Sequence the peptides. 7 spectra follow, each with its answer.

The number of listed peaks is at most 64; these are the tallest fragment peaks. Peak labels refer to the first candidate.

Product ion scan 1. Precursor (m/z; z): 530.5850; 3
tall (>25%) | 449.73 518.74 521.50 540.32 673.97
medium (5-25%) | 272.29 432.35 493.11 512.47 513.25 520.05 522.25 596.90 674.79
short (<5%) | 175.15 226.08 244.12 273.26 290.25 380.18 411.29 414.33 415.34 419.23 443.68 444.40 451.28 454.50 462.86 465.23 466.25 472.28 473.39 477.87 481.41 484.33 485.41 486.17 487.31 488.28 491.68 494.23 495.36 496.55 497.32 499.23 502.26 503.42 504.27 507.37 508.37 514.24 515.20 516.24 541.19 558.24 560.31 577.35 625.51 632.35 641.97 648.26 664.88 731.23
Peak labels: 419.23 y3 +EDR, 648.26 y5 +QT, 432.35 y7^2 +SK, 540.32 y9^2 +SE, 596.90 y10^2 +L, 625.51 y11^2 +G, 673.97 y12^2 +P, 449.73 y12^3, 244.12 b2 +EN, 226.08 b2-H2O, 380.18 b4-H2O
Candidate sequences: {"ENPGLSESKQTEDR": "99%"}
Formula: C63H104N20O28
Calculated mass: 1588.7329 Da
Bonds covered: 7 of 13
Neutral mass: 1588.733 Da

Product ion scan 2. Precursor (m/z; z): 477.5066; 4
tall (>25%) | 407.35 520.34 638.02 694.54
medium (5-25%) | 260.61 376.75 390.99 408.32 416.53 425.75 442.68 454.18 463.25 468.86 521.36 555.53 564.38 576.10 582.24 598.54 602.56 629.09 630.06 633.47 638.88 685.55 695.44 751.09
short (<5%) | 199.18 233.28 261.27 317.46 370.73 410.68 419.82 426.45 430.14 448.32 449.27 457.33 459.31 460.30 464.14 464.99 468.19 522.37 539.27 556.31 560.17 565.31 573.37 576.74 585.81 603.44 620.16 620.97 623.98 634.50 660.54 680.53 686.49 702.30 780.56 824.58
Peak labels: 407.35 y3 +FLK, 520.34 y4 +L, 633.47 y5 +L, 780.56 y6 +F, 660.54 y11^2, 430.14 b3 +YEH, 702.30 b6 +SAN, 564.38 b10^2, 638.02 b11^2 +F, 425.75 b11^3, 694.54 b12^2 +L, 824.58 b14^2 +LF, 629.09 b11-H2O^2, 685.55 b12-H2O^2, 408.32 y3 M+1, 521.36 y4 M+1, 634.50 y5 M+1
Candidate sequences: {"YEHSANKPAEFLLFLK": "99%"}
Formula: C91H135N21O24
Calculated mass: 1905.9989 Da
Bonds covered: 8 of 15
Neutral mass: 1905.997 Da

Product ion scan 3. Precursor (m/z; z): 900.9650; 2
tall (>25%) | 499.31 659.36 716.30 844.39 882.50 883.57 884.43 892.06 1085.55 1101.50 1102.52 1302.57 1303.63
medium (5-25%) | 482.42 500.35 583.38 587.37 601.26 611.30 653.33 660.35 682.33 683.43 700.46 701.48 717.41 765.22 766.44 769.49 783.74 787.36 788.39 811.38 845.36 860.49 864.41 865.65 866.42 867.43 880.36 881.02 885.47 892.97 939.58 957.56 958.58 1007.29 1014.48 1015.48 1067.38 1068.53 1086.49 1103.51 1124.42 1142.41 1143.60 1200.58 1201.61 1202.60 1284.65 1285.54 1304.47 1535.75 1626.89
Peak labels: 499.31 y4, 659.36 y5 +C(+57.02), 716.30 y6 +G, 844.39 y7 +Q, 1014.48 y9 +LG, 1101.50 y10 +S, 1200.58 y11 +V, 601.26 b6, 700.46 b7 +V, 787.36 b8 +S, 957.56 b10 +LG, 1085.55 b11 +Q, 1302.57 b13 +GC(+57.02), 1626.89 b16 +PNI, 583.38 b6-H2O, 682.33 b7-H2O, 769.49 b8-H2O, 882.50 b9-H2O, 939.58 b10-H2O, 1124.42 b12-H2O, 1284.65 b13-H2O, 892.06 prec-H2O^2, 500.35 y4 M+1, 660.35 y5 M+1, 683.43 b7-H2O M+1, 701.48 b7 M+1, 717.41 y6 M+1, 845.36 y7 M+1, 958.58 b10 M+1, 1015.48 y9 M+1, 1086.49 b11 M+1, 1102.52 y10 M+1, 1201.61 y11 M+1, 1303.63 b13 M+1
Candidate sequences: {"LTDASLVSLGQGC(+57.02)PNIR": "99%"}
Formula: C75H129N23O26S
Calculated mass: 1799.9200 Da
Bonds covered: 8 of 16
Neutral mass: 1799.915 Da

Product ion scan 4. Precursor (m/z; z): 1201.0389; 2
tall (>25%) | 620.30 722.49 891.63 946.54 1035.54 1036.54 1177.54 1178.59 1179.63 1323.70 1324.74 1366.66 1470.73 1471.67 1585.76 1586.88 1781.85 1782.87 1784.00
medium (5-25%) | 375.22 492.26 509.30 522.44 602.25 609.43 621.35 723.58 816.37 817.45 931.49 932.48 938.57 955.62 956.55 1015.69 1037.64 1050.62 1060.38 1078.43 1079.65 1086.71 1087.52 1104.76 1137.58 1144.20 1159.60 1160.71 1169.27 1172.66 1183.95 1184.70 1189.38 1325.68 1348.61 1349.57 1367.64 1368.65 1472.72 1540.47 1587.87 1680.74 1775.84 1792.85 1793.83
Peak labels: 375.22 y3 +ISR, 522.44 y4 +F, 609.43 y5 +S, 722.49 y6 +L, 938.57 y8 +SE, 1035.54 y9 +P, 1323.70 y11 +QC(+57.02), 1470.73 y12 +F, 1585.76 y13 +D, 1781.85 y15 +PV, 891.63 y15^2, 955.62 y16^2 +Q, 1086.71 y18^2 +FD, 1144.20 y19^2 +D, 492.26 b4, 620.30 b5 +Q, 816.37 b7 +PV, 931.49 b8 +D, 1078.43 b9 +F, 1366.66 b11 +QC(+57.02), 1792.85 b15, 946.54 y16-H2O^2, 602.25 b5-H2O, 1060.38 b9-H2O, 1348.61 b11-H2O, 1349.57 b11-NH3, 1775.84 b15-NH3, 1050.62 a9, 1178.59 y10-NH3 or a10, 621.35 b5 M+1, 723.58 y6 M+1, 932.48 b8 M+1, 1036.54 y9 M+1, 1324.74 y11 M+1, 1367.64 b11 M+1, 1471.67 y12 M+1, 1586.88 y13 M+1, 1782.87 y15 M+1, 1793.83 b15 M+1
Candidate sequences: {"NDFDQPVDFQC(+57.02)PSELSFISR": "99%"}
Formula: C105H153N27O36S
Calculated mass: 2400.0692 Da
Bonds covered: 13 of 19
Neutral mass: 2400.063 Da

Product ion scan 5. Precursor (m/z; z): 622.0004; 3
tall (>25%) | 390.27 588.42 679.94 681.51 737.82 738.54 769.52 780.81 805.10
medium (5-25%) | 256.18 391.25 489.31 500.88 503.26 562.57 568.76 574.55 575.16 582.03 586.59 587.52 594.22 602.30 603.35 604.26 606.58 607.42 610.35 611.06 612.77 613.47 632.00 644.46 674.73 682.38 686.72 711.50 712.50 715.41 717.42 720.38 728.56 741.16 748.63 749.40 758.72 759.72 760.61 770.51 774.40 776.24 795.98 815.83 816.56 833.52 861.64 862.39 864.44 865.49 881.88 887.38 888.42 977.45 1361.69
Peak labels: 390.27 y3 +DQK, 503.26 y4 +L, 602.30 y5 +V, 749.40 y6 +F, 864.44 y7 +D, 977.45 y8 +I, 489.31 y8^2, 712.50 y12^2, 741.16 y13^2 +G, 769.52 y14^2 +G, 805.10 y15^2 +A, 861.64 y16^2 +L, 256.18 b3 +AAL, 774.40 b9, 887.38 b10 +I, 500.88 b11^2 +I, 632.00 b13^2 +DF, 1361.69 b14 +V, 681.51 b14^2, 737.82 b15^2 +L, 760.61 y14-H2O^2, 391.25 y3 M+1, 603.35 y5 M+1, 865.49 y7 M+1, 888.42 b10 M+1
Candidate sequences: {"AALAGGTTMIIDFVLDQK": "99%"}
Formula: C83H138N20O26S
Calculated mass: 1862.9812 Da
Bonds covered: 12 of 17
Neutral mass: 1862.979 Da

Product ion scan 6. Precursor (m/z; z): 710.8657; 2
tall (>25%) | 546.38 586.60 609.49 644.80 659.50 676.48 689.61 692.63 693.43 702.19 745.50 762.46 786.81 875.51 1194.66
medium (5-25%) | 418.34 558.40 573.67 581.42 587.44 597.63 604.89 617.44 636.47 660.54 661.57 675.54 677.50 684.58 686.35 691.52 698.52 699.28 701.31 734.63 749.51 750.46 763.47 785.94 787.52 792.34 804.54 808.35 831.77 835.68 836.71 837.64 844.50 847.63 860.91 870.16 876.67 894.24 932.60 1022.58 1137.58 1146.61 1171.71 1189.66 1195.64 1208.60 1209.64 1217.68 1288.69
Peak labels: 418.34 y3 +WGR, 675.54 y5 +EQ, 762.46 y6 +S, 875.51 y7 +I, 1022.58 y8 +F, 1137.58 y9 +D, 1208.60 y10 +A, 604.89 y10^2, 659.50 b6, 1189.66 b10, 1171.71 b10-H2O, 546.38 y4 or b5, 702.19 prec-H2O^2, 660.54 b6 M+1, 763.47 y6 M+1, 876.67 y7 M+1, 1209.64 y10 M+1
Candidate sequences: {"VLADFISEQWGR": "99%"}
Formula: C65H97N17O19
Calculated mass: 1419.7147 Da
Bonds covered: 8 of 11
Protein's organism: Magallana gigas
Neutral mass: 1419.717 Da

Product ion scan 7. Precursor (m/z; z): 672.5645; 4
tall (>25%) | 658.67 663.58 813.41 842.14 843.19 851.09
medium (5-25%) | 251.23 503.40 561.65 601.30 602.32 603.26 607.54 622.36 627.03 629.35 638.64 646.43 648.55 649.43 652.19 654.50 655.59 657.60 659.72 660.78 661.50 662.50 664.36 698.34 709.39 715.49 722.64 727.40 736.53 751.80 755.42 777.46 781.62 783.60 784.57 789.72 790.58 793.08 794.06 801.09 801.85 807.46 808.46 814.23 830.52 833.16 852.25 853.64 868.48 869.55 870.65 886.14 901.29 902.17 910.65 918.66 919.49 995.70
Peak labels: 602.32 y5, 715.49 y6 +I, 842.14 y14^2, 910.65 y15^2 +H, 607.54 y15^3, 995.70 y17^2 +GI, 813.41 y21^3, 851.09 y22^3 +L, 251.23 b2 +HL, 698.34 b6, 755.42 b7 +G, 868.48 b8 +I, 503.40 b9^2 +H, 918.66 b16^2, 789.72 b14^2 or y20^3, 603.26 y5 M+1, 869.55 b8 M+1
Candidate sequences: {"HLANMMGIHPDEMTQEHINEAIR": "99%"}
Formula: C112H179N35O36S3
Calculated mass: 2686.2414 Da
Bonds covered: 9 of 22
Neutral mass: 2686.229 Da

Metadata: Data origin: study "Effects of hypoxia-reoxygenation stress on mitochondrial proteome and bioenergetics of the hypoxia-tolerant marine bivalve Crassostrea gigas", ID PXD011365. This one is from Magallana gigas. Digestion: trypsin. Fragments were measured at unit resolution, so match them within 0.5 m/z.